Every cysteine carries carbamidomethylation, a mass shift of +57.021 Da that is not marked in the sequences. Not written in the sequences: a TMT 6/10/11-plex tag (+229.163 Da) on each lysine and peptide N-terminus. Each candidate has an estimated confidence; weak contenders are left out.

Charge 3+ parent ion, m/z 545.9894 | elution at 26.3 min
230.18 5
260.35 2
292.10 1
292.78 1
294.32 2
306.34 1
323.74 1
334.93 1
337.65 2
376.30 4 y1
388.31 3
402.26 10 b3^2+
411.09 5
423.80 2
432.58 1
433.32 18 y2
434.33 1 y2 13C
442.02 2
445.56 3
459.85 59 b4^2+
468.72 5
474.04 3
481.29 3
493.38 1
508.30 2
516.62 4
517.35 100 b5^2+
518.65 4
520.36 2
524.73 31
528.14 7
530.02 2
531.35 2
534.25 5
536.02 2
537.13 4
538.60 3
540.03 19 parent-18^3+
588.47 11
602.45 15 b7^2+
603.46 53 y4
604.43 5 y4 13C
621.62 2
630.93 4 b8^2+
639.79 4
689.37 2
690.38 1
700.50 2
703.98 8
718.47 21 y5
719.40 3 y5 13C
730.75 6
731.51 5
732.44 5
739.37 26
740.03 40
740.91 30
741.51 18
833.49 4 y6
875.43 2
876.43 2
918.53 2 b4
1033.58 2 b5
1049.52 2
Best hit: KSEDDGIGK 99%
PTMs: only the fixed ones
Calculated mass: 1634.9448 Da
Error: +1.0 ppm
Matched intensity: 53%
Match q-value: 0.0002
Protein: Ubiquitin-conjugating enzyme E2 Q1 (UBE2Q1, Q7Z7E8)

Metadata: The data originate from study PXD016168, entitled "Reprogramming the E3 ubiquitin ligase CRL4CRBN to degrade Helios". The biological material was derived from Homo sapiens. Recorded for this sample: run type: fraction series; strain: Jurkat; material: cells; health: T-cell acute lymphoblastic leukemia cell line; time: 4 hours; tmt channels: vehicle (DMSO) x3, ALV1 1 µM, ALV2 1 µM; fraction: 7. The proteins were cleaved with trypsin. The instrument was Orbitrap Fusion Lumos, and the fragmentation method was CID. Low-resolution MS/MS; allow 0.5 m/z on fragment masses.